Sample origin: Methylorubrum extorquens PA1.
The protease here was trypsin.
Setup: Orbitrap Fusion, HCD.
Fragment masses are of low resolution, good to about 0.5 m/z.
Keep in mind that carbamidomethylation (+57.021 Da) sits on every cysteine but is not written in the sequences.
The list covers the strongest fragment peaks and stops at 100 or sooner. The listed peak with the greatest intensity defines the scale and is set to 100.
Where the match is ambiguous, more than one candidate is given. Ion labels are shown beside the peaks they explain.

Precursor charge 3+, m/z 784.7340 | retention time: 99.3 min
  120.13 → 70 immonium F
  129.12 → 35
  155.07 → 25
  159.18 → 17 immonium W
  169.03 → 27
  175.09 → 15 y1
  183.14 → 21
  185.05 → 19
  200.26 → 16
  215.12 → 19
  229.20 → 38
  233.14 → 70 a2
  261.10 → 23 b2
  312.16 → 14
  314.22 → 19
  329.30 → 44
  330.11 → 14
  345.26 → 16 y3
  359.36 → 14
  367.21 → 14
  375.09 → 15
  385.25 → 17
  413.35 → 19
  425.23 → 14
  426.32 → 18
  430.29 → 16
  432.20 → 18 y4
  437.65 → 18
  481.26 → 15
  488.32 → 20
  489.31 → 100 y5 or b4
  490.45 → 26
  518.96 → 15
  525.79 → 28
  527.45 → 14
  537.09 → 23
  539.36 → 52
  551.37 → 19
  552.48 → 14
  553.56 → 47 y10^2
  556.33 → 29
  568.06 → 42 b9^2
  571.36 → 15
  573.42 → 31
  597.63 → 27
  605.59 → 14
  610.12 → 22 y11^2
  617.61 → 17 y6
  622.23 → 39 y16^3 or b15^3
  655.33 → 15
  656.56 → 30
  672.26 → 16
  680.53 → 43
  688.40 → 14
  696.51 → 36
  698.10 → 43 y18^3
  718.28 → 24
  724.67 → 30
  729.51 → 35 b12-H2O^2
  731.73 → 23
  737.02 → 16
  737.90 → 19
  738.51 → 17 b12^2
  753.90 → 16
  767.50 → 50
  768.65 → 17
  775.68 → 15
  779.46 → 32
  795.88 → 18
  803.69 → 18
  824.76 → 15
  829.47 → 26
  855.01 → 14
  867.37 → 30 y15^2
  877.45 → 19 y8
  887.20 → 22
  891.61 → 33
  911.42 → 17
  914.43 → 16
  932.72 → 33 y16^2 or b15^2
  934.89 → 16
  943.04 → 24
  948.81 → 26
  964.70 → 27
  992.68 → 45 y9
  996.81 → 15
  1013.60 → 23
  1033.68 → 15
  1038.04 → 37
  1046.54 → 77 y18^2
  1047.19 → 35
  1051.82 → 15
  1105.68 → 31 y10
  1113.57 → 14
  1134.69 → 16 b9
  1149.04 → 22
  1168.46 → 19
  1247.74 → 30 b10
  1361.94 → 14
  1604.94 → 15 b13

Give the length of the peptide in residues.
20 residues.

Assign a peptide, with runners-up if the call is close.
FLLDMGRDWIIDEMKGSGLR
Probability: 0.99
Other contenders: none found

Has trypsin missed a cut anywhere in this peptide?
2 missed: after R7 and K15.

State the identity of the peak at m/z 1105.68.
The annotation at m/z 1105.68 is y10, which stands for the last 10 residues (IDEMKGSGLR), charge 1+.

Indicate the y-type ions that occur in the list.
y1, y3, y4, y6, y8, y9, y10, y11, y15 and y18.

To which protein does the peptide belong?
NADH-quinone oxidoreductase subunit F (nuoF, A0AAX3WMA2), residues 34 to 53.